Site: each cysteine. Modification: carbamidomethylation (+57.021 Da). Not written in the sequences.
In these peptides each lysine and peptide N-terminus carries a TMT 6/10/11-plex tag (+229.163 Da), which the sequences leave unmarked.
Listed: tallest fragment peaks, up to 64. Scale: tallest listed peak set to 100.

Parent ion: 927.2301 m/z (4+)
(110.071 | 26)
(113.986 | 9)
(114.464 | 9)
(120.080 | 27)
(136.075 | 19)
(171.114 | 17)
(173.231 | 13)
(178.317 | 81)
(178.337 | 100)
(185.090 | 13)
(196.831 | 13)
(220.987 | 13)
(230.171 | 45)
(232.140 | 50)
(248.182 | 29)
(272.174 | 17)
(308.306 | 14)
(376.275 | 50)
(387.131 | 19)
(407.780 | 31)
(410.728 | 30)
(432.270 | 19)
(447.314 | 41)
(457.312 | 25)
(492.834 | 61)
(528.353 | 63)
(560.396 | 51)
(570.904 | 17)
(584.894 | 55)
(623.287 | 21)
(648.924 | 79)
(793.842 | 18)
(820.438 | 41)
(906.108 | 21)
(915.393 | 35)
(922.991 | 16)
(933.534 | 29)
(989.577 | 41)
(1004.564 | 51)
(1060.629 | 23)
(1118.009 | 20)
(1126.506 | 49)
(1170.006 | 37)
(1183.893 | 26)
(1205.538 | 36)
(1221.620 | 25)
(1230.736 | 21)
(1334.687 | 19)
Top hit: KVQVAALQASPPLDQDDRAFEVMDEFDGR
Confidence: fairly confident
Modified residues: only the fixed ones
Molecular formula: C156[13C]8H259N41[15N]2O52S
Share of listed intensity explained: 42%
Backbone bonds with an ion: 12 of 28
From protein: Tight junction protein 2 (TJP2, Q9UDY2)
Residues: 121-149
Taxon: Homo sapiens
Precursor neutral mass: 3704.891 Da
Assignments:
| m/z | ion |
|---|---|
| 120.08 | F immonium |
| 230.17 | cleaved tag |
| 232.14 | y2 |
| 407.78 | b3²⁺ |
| 457.31 | b4²⁺ |
| 492.83 | b5²⁺ |
| 528.35 | b6²⁺ |
| 584.89 | b7²⁺ |
| 623.29 | y5 |
| 648.92 | b8²⁺ |
| 793.84 | y13²⁺ |
| 915.39 | y15²⁺ |
| 1060.63 | b16²⁺ |
| 1126.51 | y19²⁺ |
| 1170.01 | y20²⁺ |
| 1205.54 | y21²⁺ |

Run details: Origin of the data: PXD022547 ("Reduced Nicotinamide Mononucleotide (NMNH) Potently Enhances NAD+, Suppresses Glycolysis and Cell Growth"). The sample was obtained from Homo sapiens. The study tests whether reduced nicotinamide mononucleotide (NMNH) raises NAD+ and NADH more strongly than NMN and how it affects glycolysis, the TCA cycle and cell growth. Proteomics of human cultured cells treated with NMNH or control used TMT sixplex labelling, so each run holds a mix of conditions, apparently split into HPLC fractions. Recorded for this sample: material: cultured cells. The digesting enzyme was trypsin. Acquired on Orbitrap Fusion Lumos with HCD.